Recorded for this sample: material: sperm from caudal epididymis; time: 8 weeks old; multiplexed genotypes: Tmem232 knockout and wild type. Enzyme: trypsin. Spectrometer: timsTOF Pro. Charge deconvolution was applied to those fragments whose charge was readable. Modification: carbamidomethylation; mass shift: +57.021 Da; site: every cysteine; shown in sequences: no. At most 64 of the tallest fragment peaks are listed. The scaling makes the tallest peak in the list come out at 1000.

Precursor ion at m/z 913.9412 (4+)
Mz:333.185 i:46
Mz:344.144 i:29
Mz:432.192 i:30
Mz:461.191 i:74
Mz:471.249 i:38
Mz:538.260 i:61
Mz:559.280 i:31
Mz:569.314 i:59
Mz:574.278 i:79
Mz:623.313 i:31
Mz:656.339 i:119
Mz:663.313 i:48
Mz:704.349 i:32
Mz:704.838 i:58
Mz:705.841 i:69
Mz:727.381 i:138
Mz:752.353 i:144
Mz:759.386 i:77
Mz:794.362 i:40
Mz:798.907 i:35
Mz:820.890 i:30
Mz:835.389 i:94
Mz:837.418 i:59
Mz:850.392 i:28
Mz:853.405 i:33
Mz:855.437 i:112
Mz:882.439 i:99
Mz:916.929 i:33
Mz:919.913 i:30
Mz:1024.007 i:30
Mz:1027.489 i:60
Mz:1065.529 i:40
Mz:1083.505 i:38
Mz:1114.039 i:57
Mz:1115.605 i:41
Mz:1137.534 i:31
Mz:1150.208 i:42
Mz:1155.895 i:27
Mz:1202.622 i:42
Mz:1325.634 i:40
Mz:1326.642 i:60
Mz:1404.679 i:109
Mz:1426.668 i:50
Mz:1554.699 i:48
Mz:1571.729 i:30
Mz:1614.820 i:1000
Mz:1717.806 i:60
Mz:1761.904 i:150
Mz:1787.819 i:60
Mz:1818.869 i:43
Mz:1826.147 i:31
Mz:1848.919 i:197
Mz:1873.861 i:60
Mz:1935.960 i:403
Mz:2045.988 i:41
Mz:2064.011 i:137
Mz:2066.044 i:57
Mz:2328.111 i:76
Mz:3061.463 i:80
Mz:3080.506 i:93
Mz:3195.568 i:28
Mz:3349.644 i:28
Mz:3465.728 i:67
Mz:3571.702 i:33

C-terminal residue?
Residue: arginine (R).

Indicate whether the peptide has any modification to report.
No modifications to list.

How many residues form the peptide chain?
34 amino acid residues.

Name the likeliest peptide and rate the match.
1) TSNSALPSHSTLETYQSSFPLSDSFLQASVHSAR (confidence 99%)

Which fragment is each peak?
333.185 is y3, 461.191 is b5, 569.314 is y5, 574.278 is b6, 623.313 is internal-PSHSTL, 656.339 is y6, 663.313 is b13++, 704.838 is b14-H2O++, 727.381 is y7, 759.386 is y14++, 798.907 is y15-H2O++, 837.418 is y8-H2O, 850.392 is b16-H2O++, 855.437 is y8, 1024.007 is y19-NH3++, 1083.505 is b11, 1114.039 is y20++, 1115.605 is y10, 1202.622 is y11, 1325.634 is b13, 1326.642 is b13 M+1, 1404.679 is y13, 1426.668 is b14, 1571.729 is b15-H2O, 1614.820 is y15, 1717.806 is b16, 1761.904 is y16, 1787.819 is b17-NH3, 1848.919 is y17, 1873.861 is b18-H2O, 1935.960 is y18, 2045.988 is y19-H2O, 2064.011 is y19, 2328.111 is y21, 3061.463 is y28-H2O

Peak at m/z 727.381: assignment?
The ion y7 accounts for m/z 727.381: the last 7 residues (ASVHSAR), charge 1+.

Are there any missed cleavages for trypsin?
No missed cleavages.

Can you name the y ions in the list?
y3, y5, y6, y7, y8, y10, y11, y13, y14, y15, y16, y17, y18, y19, y20 and y21.

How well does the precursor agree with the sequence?
Theoretical m/z 913.9433; mass error -2.3 ppm.